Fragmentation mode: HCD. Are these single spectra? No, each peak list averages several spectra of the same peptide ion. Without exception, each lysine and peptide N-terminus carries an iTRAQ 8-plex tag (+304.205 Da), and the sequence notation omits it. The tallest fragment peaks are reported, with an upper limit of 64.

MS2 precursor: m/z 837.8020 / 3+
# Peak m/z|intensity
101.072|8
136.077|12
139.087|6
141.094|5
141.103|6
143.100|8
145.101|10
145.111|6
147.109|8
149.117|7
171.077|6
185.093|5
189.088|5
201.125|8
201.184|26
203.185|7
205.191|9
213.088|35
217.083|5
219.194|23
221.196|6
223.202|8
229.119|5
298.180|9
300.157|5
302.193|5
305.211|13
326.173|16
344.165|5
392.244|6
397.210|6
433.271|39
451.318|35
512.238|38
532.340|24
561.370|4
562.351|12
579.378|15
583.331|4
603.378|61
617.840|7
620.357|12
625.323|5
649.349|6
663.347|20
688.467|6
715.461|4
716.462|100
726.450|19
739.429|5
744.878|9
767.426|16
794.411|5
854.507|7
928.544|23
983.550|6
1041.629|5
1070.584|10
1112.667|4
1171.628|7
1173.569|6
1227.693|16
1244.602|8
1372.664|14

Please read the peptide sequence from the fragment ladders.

The precursor ion (m/z 837.8020, charge 3+) has a neutral mass of 2510.384 Da.

The y series goes from the C-terminus, and its starting value is water plus a proton (19.018):
y1 451.318: +432.300 = K(+304.21)
y2 579.378: +128.060 = Q
y3 726.450: +147.072 = F
y4 854.507: +128.057 = Q
y5 983.550: +129.043 = E
y6 1070.584: +87.034 = S
y7 1171.628: +101.044 = T
From the final y ion to the whole peptide (MH+): 1339.76 = an unassigned stretch

Reading from the N-terminal end, the b series starts at a proton (1.007):
b1 433.271: +432.264 = Q with the terminal +304.21
b2 532.340: +99.069 = V
b3 603.378: +71.038 = A
b4 716.462: +113.084 = L/I
b6 928.544: +212.082 = maybe D + P; order not shown
b7 1041.629: +113.085 = L/I
b8 1112.667: +71.038 = A
b9 1227.693: +115.026 = D

The complement of y 1171.628 lies 113.08 from b 1227.693: L/I

That gives QVAL<gap 212.082>LADLTSEQFQK; these steps do not settle the rest. Each L may be isoleucine.

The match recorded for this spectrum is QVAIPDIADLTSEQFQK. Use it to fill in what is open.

PD weighs 212.080, for the gap of 212.082.
Whole peptide: calculated 2510.384 Da, measured 2510.384.

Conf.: near certain
Fragment annotation: b_4 at 716.462 | b_3 at 603.378 | b_1 at 433.271 | int. PDIAD at 512.238 | y_1 at 451.318 | int. PD at 213.088 | b_2 at 532.340 | b_6 at 928.544 | y_3 at 726.450 | int. IPD at 326.173 | b_9 at 1227.693 | y_2 at 579.378 | cleaved tag at 305.211 | y_2-NH3 at 562.351 | y_6 at 1070.584 | imm. Q at 101.072 | int. DI-CO at 201.125 | y_7 at 1171.628 | y_4 at 854.507 | int. AIPD at 397.210 | a_4 at 688.467 | int. TS-H2O at 171.077 | y_5 at 983.550 | b_7 at 1041.629 | int. DI at 229.119 | int. SE at 217.083 | int. DIA at 300.157 | int. PD-CO at 185.093 | int. PDIADL at 625.323 | int. TS at 189.088 | b_8 at 1112.667 | y_2-H2O at 561.370